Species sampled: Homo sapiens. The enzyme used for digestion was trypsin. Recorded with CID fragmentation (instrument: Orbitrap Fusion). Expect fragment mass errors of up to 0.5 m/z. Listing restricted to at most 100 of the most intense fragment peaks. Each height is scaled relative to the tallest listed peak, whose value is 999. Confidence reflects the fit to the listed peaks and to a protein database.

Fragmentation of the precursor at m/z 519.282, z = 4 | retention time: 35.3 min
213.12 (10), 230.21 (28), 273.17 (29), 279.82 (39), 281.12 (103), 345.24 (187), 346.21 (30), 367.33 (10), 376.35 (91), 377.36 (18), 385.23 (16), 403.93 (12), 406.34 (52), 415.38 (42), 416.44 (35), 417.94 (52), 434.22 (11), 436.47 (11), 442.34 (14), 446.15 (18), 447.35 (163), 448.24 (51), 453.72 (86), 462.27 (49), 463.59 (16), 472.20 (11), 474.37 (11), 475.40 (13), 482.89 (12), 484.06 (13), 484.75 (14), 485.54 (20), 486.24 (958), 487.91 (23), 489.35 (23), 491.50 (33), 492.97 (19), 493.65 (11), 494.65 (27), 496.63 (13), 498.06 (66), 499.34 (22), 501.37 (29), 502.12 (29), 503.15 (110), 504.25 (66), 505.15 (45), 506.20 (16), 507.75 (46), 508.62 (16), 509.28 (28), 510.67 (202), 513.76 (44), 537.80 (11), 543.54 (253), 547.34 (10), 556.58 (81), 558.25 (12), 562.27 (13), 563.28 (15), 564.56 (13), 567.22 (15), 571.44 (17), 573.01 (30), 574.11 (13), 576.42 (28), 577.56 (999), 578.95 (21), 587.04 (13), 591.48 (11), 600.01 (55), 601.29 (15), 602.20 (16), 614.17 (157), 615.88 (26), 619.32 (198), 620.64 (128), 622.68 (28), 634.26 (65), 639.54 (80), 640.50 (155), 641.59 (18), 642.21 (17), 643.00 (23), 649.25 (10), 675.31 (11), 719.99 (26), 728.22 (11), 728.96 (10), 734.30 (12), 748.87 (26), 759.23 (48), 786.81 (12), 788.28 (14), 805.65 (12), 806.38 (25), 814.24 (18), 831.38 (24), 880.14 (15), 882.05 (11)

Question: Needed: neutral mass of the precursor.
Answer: In daltons, 2073.099, from (m/z − 1.00728) × 4.

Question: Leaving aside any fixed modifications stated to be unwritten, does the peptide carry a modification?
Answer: Yes: a TMT 6/10/11-plex tag on the N-terminus and a TMT 6/10/11-plex tag on K15.

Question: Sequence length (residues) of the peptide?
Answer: Length: 15 residues.

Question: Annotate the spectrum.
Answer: 345.24 b1, 376.35 y1, 377.36 y1 isotope, 447.35 y2, 448.24 y2 isotope, 486.24 b11^3, 543.54 b13^3, 573.01 b8^2, 577.56 y14^3, 619.32 y4, 620.64 y10^2, 831.38 y6

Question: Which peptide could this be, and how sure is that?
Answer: (+229.16)-DGRFEGRPVPDGDAK(+229.16) (firm, 99%)